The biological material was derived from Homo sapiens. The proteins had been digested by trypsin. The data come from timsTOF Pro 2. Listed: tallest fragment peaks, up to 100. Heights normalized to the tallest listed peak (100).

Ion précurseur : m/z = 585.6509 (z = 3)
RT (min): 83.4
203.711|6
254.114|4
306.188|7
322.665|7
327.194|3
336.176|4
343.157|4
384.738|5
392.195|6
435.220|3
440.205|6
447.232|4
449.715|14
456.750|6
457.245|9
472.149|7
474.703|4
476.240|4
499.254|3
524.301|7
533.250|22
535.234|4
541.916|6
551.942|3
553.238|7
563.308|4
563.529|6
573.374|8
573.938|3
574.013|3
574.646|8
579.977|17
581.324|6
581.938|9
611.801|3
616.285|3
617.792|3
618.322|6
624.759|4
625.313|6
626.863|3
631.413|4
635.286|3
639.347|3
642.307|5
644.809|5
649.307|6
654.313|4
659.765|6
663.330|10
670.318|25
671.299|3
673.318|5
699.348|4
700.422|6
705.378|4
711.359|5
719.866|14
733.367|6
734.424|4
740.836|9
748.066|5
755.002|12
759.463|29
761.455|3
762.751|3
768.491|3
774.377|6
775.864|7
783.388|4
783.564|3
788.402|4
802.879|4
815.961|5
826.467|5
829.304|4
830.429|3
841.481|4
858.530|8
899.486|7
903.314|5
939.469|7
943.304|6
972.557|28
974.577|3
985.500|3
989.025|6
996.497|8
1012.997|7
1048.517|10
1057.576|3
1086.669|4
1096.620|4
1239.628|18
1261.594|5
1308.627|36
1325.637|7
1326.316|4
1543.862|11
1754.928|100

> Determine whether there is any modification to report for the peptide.
No modification to report.

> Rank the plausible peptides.
RDFNHINVELSLLGK (prob. 99%)

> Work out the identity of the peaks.
759.463	y7+
858.530	y8+
972.557	y9+
533.250	b4+
670.318	b5+
783.388	b6+
392.195	b6++
996.497	b8+
1325.637	b11+
663.330	b11++
719.866	b12++
1308.627	b11-NH3+
711.359	b12-NH3++
642.307	a5+
579.977	p-NH3+++
343.157	internal NVE

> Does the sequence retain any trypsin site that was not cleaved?
Cleavage was missed after R1, for a total of 1.

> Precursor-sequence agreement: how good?
From the calculated m/z, 585.6564, an error of -9.5 ppm follows.

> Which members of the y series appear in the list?
y7, y8 and y9.

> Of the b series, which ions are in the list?
b4, b5, b6, b8, b11 and b12.